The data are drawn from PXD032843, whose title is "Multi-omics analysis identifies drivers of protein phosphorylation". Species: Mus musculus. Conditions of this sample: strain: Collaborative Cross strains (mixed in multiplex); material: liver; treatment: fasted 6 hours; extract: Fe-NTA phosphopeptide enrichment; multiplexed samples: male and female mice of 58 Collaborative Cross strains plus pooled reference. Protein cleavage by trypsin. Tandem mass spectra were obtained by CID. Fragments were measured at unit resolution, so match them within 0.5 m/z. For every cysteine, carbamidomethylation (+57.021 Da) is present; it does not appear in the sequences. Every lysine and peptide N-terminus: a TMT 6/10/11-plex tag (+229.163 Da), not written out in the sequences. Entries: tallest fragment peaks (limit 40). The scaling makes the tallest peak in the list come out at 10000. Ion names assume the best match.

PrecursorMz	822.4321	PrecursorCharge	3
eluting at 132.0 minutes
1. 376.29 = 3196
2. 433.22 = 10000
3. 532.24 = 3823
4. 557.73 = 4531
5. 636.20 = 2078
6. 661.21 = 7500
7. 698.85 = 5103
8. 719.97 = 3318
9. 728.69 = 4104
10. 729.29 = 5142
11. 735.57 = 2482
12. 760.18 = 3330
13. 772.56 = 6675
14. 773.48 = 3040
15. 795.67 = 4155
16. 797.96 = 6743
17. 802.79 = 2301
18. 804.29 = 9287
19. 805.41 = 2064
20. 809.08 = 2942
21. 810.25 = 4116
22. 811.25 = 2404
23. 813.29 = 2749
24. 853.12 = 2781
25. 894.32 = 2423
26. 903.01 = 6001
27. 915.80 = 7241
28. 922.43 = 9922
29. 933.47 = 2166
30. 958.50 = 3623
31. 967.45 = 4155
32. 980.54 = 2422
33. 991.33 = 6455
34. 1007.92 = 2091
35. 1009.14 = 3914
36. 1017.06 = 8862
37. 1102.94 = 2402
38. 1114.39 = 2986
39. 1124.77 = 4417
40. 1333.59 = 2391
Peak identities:
mz,ion
376.29,y1
433.22,y2
532.24,y3
557.73,y8^2
661.21,y4
729.29,y12^2
760.18,y5
772.56,y13^2
804.29,b14-98^2
809.08,b5
853.12,b14^2
903.01,b15^2
922.43,b6
958.50,b16-18^2
967.45,b16^2
1007.92,b17-18^2
1017.06,b17^2
1114.39,y8
1333.59,b11-18
First choice: AS(ph)LPMLSPTGSPQEVEVGK
Est. probability: 0.60
Runners-up: ASLPMLS(ph)PTGSPQEVEVGK, probability 0.35
From protein: C-type lectin domain family 2 member D (Clec2d, Q91V08)
Protein positions: 6-24
Precursor neutral mass: 2464.274 Da